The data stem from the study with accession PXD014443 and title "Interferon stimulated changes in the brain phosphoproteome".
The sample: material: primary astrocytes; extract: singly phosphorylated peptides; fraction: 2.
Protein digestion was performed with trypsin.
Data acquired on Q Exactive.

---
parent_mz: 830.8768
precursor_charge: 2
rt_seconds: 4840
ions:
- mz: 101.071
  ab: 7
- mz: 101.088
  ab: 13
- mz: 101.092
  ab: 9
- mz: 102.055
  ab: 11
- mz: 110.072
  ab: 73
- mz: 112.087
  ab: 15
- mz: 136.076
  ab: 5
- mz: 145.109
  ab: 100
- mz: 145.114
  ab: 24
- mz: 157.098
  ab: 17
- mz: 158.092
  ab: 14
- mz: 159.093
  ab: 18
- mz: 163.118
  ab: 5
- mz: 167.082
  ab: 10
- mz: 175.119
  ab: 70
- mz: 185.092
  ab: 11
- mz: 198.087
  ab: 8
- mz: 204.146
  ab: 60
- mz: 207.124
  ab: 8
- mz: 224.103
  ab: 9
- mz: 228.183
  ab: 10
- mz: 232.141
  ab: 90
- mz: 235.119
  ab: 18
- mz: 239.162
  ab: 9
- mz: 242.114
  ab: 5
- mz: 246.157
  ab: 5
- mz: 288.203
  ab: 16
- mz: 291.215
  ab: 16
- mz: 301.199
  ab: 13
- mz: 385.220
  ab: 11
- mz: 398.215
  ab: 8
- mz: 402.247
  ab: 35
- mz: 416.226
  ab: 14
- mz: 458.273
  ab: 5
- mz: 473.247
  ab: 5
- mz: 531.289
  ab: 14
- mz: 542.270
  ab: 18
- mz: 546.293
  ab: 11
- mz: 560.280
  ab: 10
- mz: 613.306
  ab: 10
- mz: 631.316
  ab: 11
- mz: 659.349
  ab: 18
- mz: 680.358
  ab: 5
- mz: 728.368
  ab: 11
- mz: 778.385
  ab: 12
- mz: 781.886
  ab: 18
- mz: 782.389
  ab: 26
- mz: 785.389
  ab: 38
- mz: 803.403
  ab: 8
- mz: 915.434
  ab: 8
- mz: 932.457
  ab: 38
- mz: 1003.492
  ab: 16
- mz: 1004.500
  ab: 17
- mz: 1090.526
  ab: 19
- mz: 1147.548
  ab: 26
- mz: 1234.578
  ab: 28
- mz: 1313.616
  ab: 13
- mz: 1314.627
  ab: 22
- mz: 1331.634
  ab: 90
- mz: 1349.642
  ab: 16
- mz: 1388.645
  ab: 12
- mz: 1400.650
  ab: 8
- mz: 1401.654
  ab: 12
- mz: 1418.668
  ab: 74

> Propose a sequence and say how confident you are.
{"[iTRAQ4plex]-SPSGSAFGS[Phospho]QENLR": 0.99}

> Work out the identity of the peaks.
- 175.119: y1
- 288.203: y2
- 402.247: y3
- 531.289: y4
- 659.349: y5
- 232.141: b1
- 416.226: b3
- 473.247: b4
- 560.280: b5
- 631.316: b6
- 778.385: b7
- 158.092: y1-NH3
- 385.220: y3-NH3
- 728.368: y6-H3PO4
- 785.389: y7-H3PO4
- 932.457: y8-H3PO4
- 1003.492: y9-H3PO4
- 1090.526: y10-H3PO4
- 1147.548: y11-H3PO4
- 1234.578: y12-H3PO4
- 1331.634: y13-H3PO4
- 398.215: b3-H2O
- 542.270: b5-H2O
- 613.306: b6-H2O
- 1388.645: b13-H3PO4
- 204.146: a1
- 301.199: a2
- 781.886: precursor-H3PO4 2+
- 157.098: internal-PS-CO
- 167.082: internal-PS-H2O
- 185.092: internal-PS
- 224.103: internal-PSG-H2O
- 242.114: internal-PSG
- 101.071: imm Q
- 102.055: imm E
- 112.087: imm R-NH3
- 145.109: cleaved tag
- 782.389: precursor-H3PO4 2+ isotope
- 1004.500: y9-H3PO4 isotope

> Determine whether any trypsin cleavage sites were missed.
None present.